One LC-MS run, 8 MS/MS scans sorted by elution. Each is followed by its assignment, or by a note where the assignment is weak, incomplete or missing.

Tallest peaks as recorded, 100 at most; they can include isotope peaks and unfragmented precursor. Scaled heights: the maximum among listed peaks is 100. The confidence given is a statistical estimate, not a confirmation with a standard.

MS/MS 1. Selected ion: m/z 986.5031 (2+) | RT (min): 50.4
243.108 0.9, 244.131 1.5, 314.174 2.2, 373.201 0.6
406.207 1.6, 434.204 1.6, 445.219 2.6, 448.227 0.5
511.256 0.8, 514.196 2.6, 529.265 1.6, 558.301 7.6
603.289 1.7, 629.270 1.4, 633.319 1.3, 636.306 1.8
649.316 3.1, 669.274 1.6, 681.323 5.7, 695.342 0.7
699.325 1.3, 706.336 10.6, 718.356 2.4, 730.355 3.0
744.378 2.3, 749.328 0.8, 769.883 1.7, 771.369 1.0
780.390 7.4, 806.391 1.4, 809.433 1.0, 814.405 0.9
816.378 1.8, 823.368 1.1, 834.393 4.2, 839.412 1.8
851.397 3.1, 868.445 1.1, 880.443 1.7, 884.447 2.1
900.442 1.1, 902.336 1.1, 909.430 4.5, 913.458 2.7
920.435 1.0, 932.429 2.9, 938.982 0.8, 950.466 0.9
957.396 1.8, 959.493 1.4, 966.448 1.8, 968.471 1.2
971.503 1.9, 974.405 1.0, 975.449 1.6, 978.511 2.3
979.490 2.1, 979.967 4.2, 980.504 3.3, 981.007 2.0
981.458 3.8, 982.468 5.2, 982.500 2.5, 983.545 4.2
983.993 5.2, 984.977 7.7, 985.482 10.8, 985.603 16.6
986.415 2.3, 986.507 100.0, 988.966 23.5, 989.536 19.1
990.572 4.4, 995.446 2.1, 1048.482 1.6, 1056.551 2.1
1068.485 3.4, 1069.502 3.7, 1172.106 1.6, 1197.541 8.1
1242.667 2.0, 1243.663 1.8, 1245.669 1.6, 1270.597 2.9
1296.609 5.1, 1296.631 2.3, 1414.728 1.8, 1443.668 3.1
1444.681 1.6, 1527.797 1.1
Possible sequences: {"(pyro)-QHPVIWSAINLPHDAYK": 0.90}
Molecular formula: C93H134N24O24
Precursor mass error: -4.4 ppm
Backbone bonds with an ion: 5 of 16
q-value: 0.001
Measured neutral mass: 1970.992 Da
Residues whose order the peaks leave open: Q1-V4, S7-L11, P12-Y16
Ions assigned:
* 445.22 = b4+
* 558.30 = b5+
* 730.36 = y6+
* 744.38 = b6+
* 884.45 = b8-H2O+
* 913.46 = b16++
* 986.51 = precursor++
* 1242.67 = b11+
* 1243.66 = b11+ isotope
* 1414.73 = y12+
* 1527.80 = y13+

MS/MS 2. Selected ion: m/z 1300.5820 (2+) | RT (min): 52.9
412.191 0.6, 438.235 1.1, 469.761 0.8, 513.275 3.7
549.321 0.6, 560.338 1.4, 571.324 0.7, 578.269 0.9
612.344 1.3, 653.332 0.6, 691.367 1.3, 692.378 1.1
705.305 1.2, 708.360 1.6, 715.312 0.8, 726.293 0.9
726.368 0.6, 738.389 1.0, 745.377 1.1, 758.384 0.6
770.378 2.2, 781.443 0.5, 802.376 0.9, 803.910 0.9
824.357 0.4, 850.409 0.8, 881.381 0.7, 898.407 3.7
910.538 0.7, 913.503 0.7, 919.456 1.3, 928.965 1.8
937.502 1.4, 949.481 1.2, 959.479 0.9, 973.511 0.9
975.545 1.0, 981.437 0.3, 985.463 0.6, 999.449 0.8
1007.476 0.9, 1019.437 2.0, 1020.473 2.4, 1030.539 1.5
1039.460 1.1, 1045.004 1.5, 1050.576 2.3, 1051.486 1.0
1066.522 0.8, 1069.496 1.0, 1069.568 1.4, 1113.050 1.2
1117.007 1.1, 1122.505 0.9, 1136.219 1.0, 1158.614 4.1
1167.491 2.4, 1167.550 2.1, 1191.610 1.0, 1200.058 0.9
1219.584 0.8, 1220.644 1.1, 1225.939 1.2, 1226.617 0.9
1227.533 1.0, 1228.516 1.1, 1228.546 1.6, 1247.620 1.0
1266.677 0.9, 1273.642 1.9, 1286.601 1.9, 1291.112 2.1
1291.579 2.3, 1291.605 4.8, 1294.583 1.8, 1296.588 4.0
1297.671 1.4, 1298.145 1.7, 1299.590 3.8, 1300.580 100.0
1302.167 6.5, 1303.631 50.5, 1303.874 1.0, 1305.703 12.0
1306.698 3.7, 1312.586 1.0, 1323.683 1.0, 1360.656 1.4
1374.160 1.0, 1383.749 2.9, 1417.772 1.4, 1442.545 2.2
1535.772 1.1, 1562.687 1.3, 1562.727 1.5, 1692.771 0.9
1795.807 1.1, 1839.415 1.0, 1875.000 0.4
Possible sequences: {"DSPIYESM(ox)VEC(cam)DPSGPLM(ox)VNVTK": 0.90}
Molecular formula: C109H174N26O41S3
Precursor mass error: +0.1 ppm
Backbone bonds with an ion: 6 of 22
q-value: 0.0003
Measured neutral mass: 2599.149 Da
Residues whose order the peaks leave open: D1-E6, S7-V9, P13-M18, V19-K23
Ions assigned:
* 560.34 = y5+
* 705.31 = b6+
* 910.54 = y9-CH4SO+
* 1158.61 = y11+
* 1167.49 = b10+
* 1273.64 = y12+
* 1291.58 = precursor-H2O++
* 1300.58 = precursor++
* 1442.55 = b12+
* 1562.73 = y14+

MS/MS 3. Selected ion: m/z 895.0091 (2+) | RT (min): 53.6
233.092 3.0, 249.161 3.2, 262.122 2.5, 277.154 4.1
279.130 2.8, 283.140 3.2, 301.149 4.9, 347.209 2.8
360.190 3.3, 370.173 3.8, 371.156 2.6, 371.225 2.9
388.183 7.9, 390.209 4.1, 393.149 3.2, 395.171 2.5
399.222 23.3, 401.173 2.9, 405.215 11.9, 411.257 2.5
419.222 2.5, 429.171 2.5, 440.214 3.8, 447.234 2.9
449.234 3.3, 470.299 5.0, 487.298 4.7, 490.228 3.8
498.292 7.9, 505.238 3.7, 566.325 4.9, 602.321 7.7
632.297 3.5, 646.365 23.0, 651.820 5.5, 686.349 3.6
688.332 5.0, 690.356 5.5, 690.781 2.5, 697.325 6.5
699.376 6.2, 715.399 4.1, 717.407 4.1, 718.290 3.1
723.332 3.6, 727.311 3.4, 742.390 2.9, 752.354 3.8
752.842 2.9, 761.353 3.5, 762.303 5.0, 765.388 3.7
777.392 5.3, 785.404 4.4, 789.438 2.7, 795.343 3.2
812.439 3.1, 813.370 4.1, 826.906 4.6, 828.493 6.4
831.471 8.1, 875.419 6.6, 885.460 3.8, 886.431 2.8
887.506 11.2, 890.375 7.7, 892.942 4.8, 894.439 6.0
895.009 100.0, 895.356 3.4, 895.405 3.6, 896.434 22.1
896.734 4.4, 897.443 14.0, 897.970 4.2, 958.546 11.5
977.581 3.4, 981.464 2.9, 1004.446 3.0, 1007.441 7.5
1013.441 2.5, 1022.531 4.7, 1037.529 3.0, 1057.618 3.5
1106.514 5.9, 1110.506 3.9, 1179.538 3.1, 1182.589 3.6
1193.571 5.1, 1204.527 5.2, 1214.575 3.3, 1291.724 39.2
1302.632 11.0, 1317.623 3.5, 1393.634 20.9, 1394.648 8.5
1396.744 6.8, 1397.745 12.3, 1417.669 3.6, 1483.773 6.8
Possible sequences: {"LVDAVPHVAGLNPLAFR": 0.90}
Molecular formula: C83H133N23O21
Precursor mass error: -0.6 ppm
Backbone bonds with an ion: 6 of 16
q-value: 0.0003
Measured neutral mass: 1788.004 Da
Residues whose order the peaks leave open: L1-A4, P6-H7, G10-L11, N12-R17
Ions assigned:
* 371.23 = a4+
* 399.22 = b4+
* 470.30 = a5+
* 498.29 = b5+
* 646.37 = y12++
* 717.41 = y6+
* 831.47 = b8+
* 887.51 = y8+
* 895.01 = precursor++
* 958.55 = y9+
* 1057.62 = y10+
* 1291.72 = y12+

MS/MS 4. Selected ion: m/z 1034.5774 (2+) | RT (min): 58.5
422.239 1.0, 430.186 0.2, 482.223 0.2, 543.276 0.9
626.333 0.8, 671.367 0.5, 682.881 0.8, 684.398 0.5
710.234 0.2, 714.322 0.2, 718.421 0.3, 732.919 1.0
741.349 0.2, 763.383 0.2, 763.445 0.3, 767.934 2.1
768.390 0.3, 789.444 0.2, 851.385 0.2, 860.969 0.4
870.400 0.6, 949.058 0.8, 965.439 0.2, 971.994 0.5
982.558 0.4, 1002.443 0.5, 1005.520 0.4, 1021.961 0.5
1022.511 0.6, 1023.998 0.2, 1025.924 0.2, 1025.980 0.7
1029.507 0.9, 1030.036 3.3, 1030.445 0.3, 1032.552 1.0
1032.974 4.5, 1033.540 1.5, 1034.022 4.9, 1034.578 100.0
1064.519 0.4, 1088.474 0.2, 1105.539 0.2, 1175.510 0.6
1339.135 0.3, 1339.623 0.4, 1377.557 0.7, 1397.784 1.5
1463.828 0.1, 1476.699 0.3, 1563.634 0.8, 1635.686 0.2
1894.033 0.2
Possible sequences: {"GDVSALKPTIMTAVPAILDR": 0.90}
Molecular formula: C91H158N24O28S
Precursor mass error: +0.2 ppm
Backbone bonds with an ion: 6 of 19
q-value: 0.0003
Measured neutral mass: 2067.140 Da
Residues whose order the peaks leave open: G1-A5, P8-I10, M11-V14, P15-D19
Ions assigned:
* 430.19 = b5+
* 543.28 = b6+
* 671.37 = b7+
* 684.40 = y6+
* 763.45 = y14++
* 982.56 = b10+
* 1034.58 = precursor++
* 1397.78 = y13+
* 1894.03 = b19+

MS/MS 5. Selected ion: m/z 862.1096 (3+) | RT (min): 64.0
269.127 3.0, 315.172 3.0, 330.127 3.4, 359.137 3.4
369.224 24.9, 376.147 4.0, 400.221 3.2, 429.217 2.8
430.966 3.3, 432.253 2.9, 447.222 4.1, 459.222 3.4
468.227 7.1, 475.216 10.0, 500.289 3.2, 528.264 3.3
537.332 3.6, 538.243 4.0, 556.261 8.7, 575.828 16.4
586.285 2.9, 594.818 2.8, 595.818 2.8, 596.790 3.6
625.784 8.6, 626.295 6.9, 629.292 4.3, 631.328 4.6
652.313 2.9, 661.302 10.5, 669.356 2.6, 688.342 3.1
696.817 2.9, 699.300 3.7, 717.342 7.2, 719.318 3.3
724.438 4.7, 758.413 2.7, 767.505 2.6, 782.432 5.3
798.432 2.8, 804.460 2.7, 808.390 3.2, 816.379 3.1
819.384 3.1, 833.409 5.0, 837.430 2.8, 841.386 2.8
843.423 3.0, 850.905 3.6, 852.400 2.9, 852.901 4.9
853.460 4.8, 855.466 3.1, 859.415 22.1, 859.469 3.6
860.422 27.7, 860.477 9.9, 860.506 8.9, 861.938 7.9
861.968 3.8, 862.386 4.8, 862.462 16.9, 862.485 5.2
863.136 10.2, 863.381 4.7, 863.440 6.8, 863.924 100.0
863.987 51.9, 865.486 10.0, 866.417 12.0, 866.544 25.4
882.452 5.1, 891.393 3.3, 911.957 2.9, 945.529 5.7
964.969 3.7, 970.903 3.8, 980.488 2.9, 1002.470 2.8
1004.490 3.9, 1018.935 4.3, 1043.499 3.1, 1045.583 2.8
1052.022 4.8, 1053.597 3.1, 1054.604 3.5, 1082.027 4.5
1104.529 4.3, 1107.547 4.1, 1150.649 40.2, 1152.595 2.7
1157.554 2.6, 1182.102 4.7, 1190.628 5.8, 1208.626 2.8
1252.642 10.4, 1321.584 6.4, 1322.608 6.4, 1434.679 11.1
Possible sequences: {"VSLGSSGEGDTIM(ox)ALPSELEIIPPR": 0.90}
Molecular formula: C111H186N28O40S
Precursor mass error: -1.2 ppm
Backbone bonds with an ion: 6 of 24
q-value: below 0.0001
Measured neutral mass: 2583.307 Da
Residues whose order the peaks leave open: V1-E8, G9-A14, S17-L19, E20-I22, P23-R25
Ions assigned:
* 369.22 = y3+
* 575.83 = y10++
* 717.34 = b8+
* 724.44 = y6+
* 1053.60 = y9+
* 1054.60 = y9+ isotope
* 1150.65 = y10+
* 1321.58 = b14+
* 1434.68 = b15+

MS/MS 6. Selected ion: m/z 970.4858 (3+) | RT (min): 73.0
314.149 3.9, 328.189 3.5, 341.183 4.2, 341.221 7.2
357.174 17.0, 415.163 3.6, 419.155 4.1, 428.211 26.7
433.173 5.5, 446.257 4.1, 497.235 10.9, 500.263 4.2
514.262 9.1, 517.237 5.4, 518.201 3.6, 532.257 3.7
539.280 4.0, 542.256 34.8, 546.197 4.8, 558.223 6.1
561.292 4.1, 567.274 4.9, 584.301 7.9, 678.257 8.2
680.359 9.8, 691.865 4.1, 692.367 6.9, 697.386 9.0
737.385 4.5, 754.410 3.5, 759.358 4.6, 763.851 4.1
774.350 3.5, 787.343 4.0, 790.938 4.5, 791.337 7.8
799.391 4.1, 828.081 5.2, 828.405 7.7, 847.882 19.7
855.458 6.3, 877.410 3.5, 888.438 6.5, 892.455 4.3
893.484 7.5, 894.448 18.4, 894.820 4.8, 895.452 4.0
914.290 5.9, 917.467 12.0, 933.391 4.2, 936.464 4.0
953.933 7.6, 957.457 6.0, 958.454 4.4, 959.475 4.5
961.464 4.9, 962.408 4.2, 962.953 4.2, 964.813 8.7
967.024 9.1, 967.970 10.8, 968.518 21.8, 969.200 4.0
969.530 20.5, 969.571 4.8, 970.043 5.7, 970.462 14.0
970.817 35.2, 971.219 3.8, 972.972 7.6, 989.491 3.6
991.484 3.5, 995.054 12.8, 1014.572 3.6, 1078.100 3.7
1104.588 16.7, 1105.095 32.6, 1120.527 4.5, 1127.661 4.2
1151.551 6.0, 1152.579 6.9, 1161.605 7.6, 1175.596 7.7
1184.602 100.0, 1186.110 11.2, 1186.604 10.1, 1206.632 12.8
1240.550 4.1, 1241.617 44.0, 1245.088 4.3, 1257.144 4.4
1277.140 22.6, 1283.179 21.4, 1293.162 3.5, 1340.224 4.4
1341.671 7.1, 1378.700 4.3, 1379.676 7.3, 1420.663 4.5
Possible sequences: {"DLQANPDM(ox)WLQVVHILQNTNSLDTK": 0.90}
Molecular formula: C126H201N35O42S
Precursor mass error: -1.1 ppm
Backbone bonds with an ion: 7 of 24
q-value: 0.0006
Measured neutral mass: 2908.436 Da
Residues whose order the peaks leave open: D1-L2, P6-L10, Q11-V13, H14-Q17, N18-K25
Ions assigned:
* 357.17 = b3+
* 428.21 = b4+
* 514.26 = a5+
* 542.26 = b5+
* 546.20 = internal PDM(ox)W
* 692.37 = y12++
* 787.34 = internal PDM(ox)WLQ
* 855.46 = y15++
* 892.46 = y8+
* 894.45 = y23+++
* 936.46 = b16-H2O++
* 964.81 = precursor-NH3+++
* 1175.60 = y20-H2O++
* 1184.60 = y20++
* 1241.62 = y21++
* 1277.14 = y22++
Likely also present: NILGDALGYGPQLSEHIILDAGLVPTTK (3+), giving b3+ 341.22, y4+ 446.26, b6+ 584.30, b7+ 697.39, b8+ 754.41, b9+ 917.47, y11+ 1127.66

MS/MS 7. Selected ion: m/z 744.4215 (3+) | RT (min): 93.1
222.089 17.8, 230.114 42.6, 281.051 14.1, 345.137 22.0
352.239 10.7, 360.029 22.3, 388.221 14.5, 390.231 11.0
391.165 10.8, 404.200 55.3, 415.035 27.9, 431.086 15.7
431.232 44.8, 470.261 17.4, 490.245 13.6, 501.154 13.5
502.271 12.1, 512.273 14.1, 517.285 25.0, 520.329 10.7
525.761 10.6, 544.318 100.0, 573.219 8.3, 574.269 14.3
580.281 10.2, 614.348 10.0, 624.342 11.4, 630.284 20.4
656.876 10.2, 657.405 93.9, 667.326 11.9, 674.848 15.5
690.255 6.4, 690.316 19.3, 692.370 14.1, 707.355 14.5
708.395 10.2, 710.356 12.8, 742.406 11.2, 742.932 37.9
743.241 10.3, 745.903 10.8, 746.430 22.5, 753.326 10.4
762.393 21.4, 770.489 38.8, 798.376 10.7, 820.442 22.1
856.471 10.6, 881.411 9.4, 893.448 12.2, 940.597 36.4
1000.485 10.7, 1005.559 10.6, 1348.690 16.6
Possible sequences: {"AFFNQVIALSEAGLLLLANAR": 0.90}
Molecular formula: C103H167N27O28
Precursor mass error: -2.1 ppm
Backbone bonds with an ion: 9 of 20
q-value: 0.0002
Measured neutral mass: 2230.243 Da
Residues whose order the peaks leave open: A1-V6, A8-L9, S10-A12, A18-R21
Ions assigned:
* 431.23 = y4+
* 544.32 = y5+
* 614.35 = y12++
* 657.41 = y6+
* 690.32 = b6-NH3+
* 707.36 = b6+
* 770.49 = y7+
* 820.44 = b7+
* 940.60 = y9+
* 1348.69 = b13+

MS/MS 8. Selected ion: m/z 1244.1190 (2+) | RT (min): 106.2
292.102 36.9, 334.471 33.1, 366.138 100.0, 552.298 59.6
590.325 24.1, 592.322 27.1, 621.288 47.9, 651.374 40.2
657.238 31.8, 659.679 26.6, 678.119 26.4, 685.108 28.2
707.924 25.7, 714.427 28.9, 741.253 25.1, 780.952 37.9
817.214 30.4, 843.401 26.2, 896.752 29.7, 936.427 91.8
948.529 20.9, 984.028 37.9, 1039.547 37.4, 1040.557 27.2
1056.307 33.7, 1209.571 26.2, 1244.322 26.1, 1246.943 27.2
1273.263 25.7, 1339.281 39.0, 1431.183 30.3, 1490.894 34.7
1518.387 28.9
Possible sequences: {"(pyro)-QLVDIVGSMLQIAEADSLEESTR": 0.60}
Measured neutral mass: 2486.223 Da
Ions assigned:
* 552.30 = b5+
* 621.29 = y5+
* 651.37 = b6+
* 936.43 = y8+
* 1039.55 = b10+
* 1040.56 = b10+ isotope

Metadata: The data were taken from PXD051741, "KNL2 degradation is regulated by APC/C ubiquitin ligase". The analysed material came from Arabidopsis thaliana. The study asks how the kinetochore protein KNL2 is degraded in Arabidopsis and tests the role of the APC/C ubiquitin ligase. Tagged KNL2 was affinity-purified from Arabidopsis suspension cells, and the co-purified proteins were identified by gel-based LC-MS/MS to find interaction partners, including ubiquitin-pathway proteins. Recorded for this sample: extract: IgG bead affinity purification, in-gel tryptic digest. The peptides result from digestion with trypsin. The instrument used was maXis.